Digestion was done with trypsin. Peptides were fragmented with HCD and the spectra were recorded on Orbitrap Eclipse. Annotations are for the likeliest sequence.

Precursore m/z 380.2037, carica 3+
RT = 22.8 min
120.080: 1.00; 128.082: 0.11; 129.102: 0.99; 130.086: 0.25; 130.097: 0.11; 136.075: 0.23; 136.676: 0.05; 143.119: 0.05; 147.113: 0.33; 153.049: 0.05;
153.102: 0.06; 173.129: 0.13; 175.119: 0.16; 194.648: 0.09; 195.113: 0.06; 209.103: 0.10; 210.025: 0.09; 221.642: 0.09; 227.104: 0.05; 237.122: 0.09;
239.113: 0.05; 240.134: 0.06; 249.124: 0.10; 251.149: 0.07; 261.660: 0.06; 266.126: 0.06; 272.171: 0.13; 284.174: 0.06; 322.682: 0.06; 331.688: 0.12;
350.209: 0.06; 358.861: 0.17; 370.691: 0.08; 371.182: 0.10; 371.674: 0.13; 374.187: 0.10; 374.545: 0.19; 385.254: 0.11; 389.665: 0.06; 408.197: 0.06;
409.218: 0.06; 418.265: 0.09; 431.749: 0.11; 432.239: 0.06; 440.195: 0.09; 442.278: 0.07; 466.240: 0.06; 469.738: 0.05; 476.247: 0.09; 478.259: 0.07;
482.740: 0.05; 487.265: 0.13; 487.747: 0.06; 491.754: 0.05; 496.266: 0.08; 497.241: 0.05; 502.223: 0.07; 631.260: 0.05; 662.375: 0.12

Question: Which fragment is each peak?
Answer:
mz,ion
120.080,imm F
129.102,y1-H2O
130.086,y1-NH3
147.113,y1
249.124,a2
284.174,y2
331.688,y5^2
371.674,b6^2
431.749,y7^2
466.240,int. TVHQ
487.265,y8-H2O^2
487.747,b8-H2O^2
496.266,y8^2
662.375,y5

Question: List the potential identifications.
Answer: FETVHQIHK - 0.99

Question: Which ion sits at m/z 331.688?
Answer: The peak at m/z 331.688 belongs to y5^2, i.e. the last 5 residues (HQIHK), charge 2+.

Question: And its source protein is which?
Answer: 55 kDa erythrocyte membrane protein (Mpp1, G3HV90), residues 363 to 371; the same sequence is also encoded elsewhere (other genes: 1).

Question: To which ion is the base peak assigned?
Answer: The peak at m/z 120.080 is the ion imm F, which here means the immonium ion of phenylalanine.

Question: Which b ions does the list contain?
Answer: b6.